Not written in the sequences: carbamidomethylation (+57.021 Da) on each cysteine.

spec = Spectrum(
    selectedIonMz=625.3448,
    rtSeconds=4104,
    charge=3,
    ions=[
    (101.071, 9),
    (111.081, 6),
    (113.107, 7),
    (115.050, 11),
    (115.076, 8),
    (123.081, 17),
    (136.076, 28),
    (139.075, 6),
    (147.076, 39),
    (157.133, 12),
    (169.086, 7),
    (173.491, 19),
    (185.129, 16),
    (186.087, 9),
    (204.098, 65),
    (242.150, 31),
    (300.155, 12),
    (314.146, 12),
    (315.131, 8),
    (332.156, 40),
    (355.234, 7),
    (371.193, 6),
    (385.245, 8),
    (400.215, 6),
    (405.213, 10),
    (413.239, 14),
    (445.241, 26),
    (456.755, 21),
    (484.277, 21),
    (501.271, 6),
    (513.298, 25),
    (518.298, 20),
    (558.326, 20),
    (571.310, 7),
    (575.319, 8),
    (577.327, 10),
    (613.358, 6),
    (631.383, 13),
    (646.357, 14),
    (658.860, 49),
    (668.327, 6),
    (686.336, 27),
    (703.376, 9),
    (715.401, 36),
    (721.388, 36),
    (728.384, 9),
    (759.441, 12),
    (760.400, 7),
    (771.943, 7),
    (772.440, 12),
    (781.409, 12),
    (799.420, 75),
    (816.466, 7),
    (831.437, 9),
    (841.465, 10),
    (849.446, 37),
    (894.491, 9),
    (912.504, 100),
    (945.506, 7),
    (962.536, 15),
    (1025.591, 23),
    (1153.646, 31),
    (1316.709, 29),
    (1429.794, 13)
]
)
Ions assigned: 147.076 -> y2 +GA | 204.098 -> y3 +G | 332.156 -> y4 +Q | 445.241 -> y5 +L | 558.326 -> y6 +L | 721.388 -> y7 +Y | 849.446 -> y8 +Q | 962.536 -> y9 +L | 185.129 -> b2 +LA | 300.155 -> b3 +D | 413.239 -> b4 +L | 484.277 -> b5 +A | 571.310 -> b6 +S | 686.336 -> b7 +D | 799.420 -> b8 +L | 912.504 -> b9 +L | 1025.591 -> b10 +L | 1153.646 -> b11 +Q | 1316.709 -> b12 +Y | 1429.794 -> b13 +L | 186.087 -> y3-H2O | 314.146 -> y4-H2O | 315.131 -> y4-NH3 | 945.506 -> y9-NH3 | 668.327 -> b7-H2O | 781.409 -> b8-H2O | 894.491 -> b9-H2O | 157.133 -> a2 | 385.245 -> a4 | 115.050 -> int. GG | 242.150 -> int. LQ | 355.234 -> int. LLQ | 371.193 -> int. ADLA | 405.213 -> int. LQY | 518.298 -> int. LLQY | 101.071 -> Q immonium | 136.076 -> Y immonium
Rank 1: LADLASDLLLQYLLQGGA
Posterior probability: 99%
Chemical formula: C85H140N20O27
Monoisotopic mass: 1873.0197 Da
Backbone bonds with an ion: 15 of 17
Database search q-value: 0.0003
Source protein: Neurosecretory protein VGF (VGF, O15240)
Specificity: one end was not made by the enzyme
Residues whose order the peaks leave open: L1-A2, G17-A18

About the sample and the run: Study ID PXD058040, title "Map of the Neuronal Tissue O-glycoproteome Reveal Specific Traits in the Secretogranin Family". The sample analysed here came from Homo sapiens. Conditions of this sample: strain: SH-SY5Y; material: conditioned culture medium (secretome); genotype: wild type; medium: serum-free RPMI. Protein cleavage by trypsin. How were the spectra acquired? On Orbitrap Fusion, using HCD.